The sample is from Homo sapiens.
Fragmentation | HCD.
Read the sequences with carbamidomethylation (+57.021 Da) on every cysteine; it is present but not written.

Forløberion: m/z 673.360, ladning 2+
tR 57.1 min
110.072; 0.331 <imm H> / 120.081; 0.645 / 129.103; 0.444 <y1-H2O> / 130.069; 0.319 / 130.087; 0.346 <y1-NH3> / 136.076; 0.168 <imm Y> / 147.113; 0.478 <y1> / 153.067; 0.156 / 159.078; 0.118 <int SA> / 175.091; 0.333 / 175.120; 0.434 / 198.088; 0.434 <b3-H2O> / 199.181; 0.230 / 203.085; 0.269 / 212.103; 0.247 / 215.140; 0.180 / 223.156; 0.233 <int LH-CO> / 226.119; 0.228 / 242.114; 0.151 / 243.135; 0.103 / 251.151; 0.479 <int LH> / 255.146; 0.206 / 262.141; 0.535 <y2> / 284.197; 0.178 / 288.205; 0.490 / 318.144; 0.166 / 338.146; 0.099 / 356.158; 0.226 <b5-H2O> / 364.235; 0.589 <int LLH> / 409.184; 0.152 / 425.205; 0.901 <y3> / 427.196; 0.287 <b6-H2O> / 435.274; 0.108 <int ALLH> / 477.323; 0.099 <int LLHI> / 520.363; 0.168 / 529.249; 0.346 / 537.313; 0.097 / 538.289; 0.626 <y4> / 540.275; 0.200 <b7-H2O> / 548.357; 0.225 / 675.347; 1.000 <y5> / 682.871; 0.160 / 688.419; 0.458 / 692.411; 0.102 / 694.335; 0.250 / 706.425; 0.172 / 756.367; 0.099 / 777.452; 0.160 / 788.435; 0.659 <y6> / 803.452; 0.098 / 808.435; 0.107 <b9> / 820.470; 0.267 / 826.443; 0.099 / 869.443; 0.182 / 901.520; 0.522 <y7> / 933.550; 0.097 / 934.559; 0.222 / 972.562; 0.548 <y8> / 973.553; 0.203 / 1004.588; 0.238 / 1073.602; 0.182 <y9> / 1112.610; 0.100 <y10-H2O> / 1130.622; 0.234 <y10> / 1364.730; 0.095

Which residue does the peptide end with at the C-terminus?
Lysine, written K.

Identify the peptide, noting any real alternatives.
GSAGTALLHIYDK (confidence 99%)

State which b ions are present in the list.
b9.

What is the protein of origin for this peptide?
von Willebrand factor A domain-containing protein 2 (VWA2, Q5GFL6), residues 608 to 620.

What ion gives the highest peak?
The ion at m/z 675.347 is y5, corresponding to the last 5 residues (HIYDK), charge 1+.